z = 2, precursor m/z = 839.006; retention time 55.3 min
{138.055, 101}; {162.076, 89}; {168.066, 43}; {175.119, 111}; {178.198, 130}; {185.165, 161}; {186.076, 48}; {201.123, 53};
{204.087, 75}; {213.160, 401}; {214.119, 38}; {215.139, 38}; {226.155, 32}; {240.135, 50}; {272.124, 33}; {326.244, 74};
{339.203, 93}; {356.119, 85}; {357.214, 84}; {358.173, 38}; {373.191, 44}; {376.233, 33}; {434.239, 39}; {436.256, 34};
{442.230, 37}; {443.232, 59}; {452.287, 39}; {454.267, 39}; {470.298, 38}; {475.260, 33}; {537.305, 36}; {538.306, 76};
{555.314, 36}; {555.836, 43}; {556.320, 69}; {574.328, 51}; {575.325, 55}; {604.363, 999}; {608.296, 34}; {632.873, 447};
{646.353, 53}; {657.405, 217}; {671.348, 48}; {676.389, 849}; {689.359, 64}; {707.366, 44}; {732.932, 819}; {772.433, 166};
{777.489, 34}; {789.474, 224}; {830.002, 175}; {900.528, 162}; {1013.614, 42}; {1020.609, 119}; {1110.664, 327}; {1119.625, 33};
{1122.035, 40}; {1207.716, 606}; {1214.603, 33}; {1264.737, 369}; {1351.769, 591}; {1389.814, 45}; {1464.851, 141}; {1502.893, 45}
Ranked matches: {"VLISGPPIKDANALLR": "99%"}
Chemical formula: C76H133N21O21; Calculated mass: 1675.9985 Da; Backbone bonds with an ion: 12 of 15; Order not shown by the fragments: A11-L14
Peak annotations:
y1: 175.119
a2: 185.165
internal IS: 201.123
b2: 213.160
b3: 326.244
internal IKD: 357.214
b5-H2O: 452.287
internal PIKD: 454.267
b5: 470.298
y10(2+): 555.836
y11(2+): 604.363
y12(2+): 632.873
y6: 657.405
y13(2+): 676.389
y14(2+): 732.932
y7: 772.433
b8: 777.489
y15(2+): 789.474
precursor-H2O(2+): 830.002
y8: 900.528
y9: 1013.614
b10: 1020.609
y10: 1110.664
y11: 1207.716
y12: 1264.737
y13: 1351.769
b14: 1389.814
y14: 1464.851
b15: 1502.893

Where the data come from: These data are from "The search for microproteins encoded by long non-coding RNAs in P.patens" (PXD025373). This one is from Physcomitrium patens. Experimental condition: material: gametophore; extract: endogenous peptides. Enzyme: none (no digestion step). Which instrument and fragmentation? Q Exactive HF and HCD.